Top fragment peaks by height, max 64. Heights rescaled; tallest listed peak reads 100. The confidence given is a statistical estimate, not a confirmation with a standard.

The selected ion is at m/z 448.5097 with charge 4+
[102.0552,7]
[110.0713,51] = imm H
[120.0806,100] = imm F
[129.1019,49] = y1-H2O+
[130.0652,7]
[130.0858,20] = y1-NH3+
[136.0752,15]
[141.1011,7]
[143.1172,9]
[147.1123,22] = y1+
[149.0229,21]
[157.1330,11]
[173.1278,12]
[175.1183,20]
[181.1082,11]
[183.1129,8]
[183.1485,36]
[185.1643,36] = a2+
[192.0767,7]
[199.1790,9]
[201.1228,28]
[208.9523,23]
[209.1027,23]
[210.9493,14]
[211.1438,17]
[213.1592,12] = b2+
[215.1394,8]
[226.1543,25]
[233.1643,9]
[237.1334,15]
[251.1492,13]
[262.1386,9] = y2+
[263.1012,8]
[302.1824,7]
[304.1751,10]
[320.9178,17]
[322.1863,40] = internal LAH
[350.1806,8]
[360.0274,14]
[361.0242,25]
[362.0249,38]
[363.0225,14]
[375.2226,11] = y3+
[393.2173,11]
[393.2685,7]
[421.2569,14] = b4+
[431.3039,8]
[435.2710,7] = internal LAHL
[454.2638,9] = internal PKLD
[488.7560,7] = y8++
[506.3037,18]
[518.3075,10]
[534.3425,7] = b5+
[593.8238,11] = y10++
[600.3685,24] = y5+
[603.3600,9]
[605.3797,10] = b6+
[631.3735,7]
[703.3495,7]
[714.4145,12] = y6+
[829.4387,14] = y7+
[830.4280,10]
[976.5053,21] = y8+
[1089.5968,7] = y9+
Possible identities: {"VLAHLAPLFDNPKLDK": "confident"}
PTMs: none; Explained intensity: 46%; Cleavages seen: 12 of 15; Protein: Integrator complex subunit 3 (INTS3, Q68E01); Measured neutral mass: 1790.010 Da

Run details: Species of origin: Homo sapiens. The sample: material: peripheral blood mononuclear cells; treatment: untreated control; extract: nuclear proteins; method: Q Exactive LC-MS/MS. Proteolysis: trypsin. Fragmentation: HCD.